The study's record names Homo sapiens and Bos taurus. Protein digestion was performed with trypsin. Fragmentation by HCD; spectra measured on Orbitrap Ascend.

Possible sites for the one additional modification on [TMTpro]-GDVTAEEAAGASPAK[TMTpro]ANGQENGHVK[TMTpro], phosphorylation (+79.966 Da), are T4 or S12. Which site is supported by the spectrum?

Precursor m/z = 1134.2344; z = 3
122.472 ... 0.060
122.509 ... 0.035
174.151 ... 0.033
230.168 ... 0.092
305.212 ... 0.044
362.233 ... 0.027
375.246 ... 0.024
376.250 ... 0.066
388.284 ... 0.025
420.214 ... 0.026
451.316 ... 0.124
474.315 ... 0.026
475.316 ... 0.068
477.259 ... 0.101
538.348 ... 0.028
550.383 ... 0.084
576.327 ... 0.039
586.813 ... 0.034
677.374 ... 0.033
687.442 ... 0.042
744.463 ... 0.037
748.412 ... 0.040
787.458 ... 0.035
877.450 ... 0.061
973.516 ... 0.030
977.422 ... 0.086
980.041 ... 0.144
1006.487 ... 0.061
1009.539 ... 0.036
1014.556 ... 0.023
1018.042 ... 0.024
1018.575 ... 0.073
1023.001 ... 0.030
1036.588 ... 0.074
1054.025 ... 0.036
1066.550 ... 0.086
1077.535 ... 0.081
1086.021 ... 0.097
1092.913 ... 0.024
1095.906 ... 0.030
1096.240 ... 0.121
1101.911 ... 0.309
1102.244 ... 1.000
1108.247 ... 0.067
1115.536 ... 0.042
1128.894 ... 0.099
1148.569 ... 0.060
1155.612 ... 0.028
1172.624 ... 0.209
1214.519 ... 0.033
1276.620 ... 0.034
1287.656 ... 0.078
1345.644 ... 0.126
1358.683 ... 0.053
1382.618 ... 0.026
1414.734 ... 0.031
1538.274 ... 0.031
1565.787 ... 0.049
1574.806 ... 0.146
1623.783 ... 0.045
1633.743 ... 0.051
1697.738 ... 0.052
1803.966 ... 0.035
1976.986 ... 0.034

The location is S12: [TMTpro]-GDVTAEEAAGAS[Phospho]PAK[TMTpro]ANGQENGHVK[TMTpro]. The site that agrees with b6 at 877.450, b7 at 1006.487 and b8 at 1077.535 is S12 and not T4.

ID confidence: 0.99
Peak assignments: {"305.212": "whole tag", "362.233": "b1", "451.316": "y1", "477.259": "b2", "550.383": "y2", "576.327": "b3", "586.813": "y8++", "677.374": "b4", "687.442": "y3", "744.463": "y4", "748.412": "b5", "877.450": "b6", "973.516": "b15-H3PO4++", "1006.487": "b7", "1077.535": "b8", "1148.569": "b9", "1172.624": "y8", "1276.620": "b11", "1345.644": "b12-H3PO4"}